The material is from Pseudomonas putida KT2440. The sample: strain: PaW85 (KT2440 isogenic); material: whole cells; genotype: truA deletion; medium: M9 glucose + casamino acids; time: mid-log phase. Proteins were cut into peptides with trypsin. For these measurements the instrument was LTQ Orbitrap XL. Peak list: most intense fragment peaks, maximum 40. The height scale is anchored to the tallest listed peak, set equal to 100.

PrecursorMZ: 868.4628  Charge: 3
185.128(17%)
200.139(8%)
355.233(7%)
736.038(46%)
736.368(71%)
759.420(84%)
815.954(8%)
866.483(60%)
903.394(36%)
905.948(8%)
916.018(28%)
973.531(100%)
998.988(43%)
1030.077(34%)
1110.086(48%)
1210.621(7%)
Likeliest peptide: LAAEC(+57.02)IDVTLPGRGQATGGLHPITR
Reliability: good, 90%
Lower-ranked matches: -
Modified residues: carbamidomethylation on C5 | Molecular formula: C111H187N35O35S | Calculated mass: 2602.3650 Da | Precursor mass error: +0.6 ppm | Share of listed intensity explained: 64% | Cleavages seen: 9 of 24 | Neutral mass: 2602.367 Da | Order taken from the database: L1-A2, A3-E4, P11-G18, G19-R25
Explained peaks: y19++ at 973.531, y15++ at 759.420, y17++ at 866.483, y21++ at 1110.086, y20++ at 1030.077, y18++ at 916.018, b2 at 185.128, y16++ at 815.954, b18++ at 905.948